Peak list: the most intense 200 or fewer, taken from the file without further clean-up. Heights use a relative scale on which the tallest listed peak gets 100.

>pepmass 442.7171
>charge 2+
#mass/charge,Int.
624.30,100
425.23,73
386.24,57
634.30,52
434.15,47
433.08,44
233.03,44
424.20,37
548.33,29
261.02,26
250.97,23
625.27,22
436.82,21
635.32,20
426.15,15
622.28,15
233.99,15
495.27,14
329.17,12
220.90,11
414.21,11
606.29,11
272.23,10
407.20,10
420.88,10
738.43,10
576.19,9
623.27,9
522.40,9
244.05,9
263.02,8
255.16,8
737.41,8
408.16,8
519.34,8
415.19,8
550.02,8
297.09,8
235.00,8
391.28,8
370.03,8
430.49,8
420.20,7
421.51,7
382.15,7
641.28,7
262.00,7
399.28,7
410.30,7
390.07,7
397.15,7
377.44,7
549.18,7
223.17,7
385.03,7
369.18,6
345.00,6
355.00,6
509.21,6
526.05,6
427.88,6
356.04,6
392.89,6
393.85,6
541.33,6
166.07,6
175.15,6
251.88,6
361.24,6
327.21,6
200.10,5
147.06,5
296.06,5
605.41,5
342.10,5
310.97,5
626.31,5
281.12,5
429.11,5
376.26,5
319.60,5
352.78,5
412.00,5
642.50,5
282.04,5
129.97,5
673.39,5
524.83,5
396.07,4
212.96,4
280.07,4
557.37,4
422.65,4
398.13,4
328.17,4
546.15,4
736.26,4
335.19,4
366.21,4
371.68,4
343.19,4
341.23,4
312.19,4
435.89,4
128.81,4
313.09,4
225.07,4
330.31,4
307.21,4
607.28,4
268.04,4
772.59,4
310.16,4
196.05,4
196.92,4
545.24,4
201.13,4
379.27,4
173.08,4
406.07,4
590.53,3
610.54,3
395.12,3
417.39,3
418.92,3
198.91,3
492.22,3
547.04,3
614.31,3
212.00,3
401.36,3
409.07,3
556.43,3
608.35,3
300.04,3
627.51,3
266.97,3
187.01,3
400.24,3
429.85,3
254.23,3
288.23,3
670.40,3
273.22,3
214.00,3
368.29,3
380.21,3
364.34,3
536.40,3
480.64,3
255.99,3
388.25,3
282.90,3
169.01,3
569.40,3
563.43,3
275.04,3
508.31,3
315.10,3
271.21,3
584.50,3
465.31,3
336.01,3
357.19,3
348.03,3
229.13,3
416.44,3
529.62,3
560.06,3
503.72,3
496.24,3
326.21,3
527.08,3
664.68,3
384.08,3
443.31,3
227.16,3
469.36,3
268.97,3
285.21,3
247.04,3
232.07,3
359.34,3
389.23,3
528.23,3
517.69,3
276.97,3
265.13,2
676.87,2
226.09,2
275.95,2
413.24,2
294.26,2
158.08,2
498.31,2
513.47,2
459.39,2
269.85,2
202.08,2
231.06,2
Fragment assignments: 255.16 y4++, 624.30 y5 +D, 737.41 y6 +I, 261.02 b2 +FI, 738.43 b6, 606.29 y5-H2O, 233.03 a2, 434.15 p-H2O++, 625.27 y5 isotope
Candidate: FIDTC[Carbamidomethyl]TK - very likely
Modifications: carbamidomethylation on C5 | Chemical formula: C38H61N9O13S | Theoretical neutral mass: 883.4110 Da | Error: +9.8 ppm | Matched intensity: 18% | Order not fixed by the main ion series: T4-T6

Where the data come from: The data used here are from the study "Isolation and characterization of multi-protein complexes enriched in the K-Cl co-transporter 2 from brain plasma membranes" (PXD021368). Organism of origin: Mus musculus. Experimental condition: material: forebrain plasma membrane. The spectra were recorded on LTQ Orbitrap Velos. Fragment m/z values are accurate only to about 0.5.